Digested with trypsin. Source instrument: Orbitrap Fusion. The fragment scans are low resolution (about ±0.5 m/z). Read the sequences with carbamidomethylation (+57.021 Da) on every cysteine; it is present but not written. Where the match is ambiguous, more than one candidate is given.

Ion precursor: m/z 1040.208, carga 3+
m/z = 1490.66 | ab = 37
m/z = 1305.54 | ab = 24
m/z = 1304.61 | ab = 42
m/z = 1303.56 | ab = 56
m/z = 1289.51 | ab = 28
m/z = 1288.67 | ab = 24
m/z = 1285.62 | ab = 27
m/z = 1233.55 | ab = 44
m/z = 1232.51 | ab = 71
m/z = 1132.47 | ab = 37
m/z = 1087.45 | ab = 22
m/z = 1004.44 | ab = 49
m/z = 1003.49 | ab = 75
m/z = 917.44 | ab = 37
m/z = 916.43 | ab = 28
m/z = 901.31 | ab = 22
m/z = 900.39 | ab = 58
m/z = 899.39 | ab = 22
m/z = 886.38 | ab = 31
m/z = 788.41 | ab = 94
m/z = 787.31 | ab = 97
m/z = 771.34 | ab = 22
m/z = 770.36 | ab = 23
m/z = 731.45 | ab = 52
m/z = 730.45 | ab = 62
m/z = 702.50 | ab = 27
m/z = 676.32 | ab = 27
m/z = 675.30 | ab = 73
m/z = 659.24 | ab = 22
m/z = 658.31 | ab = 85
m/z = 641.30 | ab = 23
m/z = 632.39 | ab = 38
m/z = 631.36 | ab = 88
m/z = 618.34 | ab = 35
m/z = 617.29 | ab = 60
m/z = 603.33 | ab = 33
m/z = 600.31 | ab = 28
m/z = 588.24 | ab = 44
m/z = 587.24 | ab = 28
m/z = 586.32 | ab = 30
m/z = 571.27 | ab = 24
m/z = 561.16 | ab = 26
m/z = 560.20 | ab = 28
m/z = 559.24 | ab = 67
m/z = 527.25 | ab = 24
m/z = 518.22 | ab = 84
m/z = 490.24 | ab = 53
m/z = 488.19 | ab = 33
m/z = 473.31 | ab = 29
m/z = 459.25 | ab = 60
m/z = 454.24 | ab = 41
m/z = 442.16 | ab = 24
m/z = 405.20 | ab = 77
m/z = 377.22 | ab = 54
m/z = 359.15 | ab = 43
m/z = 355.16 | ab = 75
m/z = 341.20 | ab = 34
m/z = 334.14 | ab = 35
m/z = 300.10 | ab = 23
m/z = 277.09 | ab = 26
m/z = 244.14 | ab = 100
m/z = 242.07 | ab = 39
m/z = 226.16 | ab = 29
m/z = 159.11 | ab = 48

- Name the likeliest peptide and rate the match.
  YLGALIVPNFEAVELWATQSQLSESQPK
Match probability: 0.99

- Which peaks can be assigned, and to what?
  imm(W) 159.11 | y2-H2O 226.16 | y2 244.14 | b2 277.09 | b3 334.14 | b4 405.20 | y4-NH3 442.16 | y4 459.25 | b5 518.22 | y5-NH3 571.27 | y5 588.24 | b6 631.36 | b6 iso1 632.39 | y6 675.30 | y6 iso1 676.32 | a7 702.50 | b7 730.45 | y7-H2O 770.36 | y7 788.41 | y8-NH3 or b16-H2O^2 899.39 | y8 916.43 | y9 1003.49 | y9 iso1 1004.44 | y11 1232.51 | y11 iso1 1233.55 | y12-H2O 1285.62 | b12 1288.67 | y12 1303.56 | y12 iso1 1304.61

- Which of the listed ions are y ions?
  y2, y4, y5, y6, y7, y8, y9, y11 and y12.

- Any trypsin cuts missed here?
  The peptide contains none.

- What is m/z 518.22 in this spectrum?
  That peak, m/z 518.22, is b5: the first 5 residues (YLGAL), charge 1+.

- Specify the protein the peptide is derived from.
  AMP-dependent synthetase and ligase (Tery_1829, Q114I9), residues 557 to 584.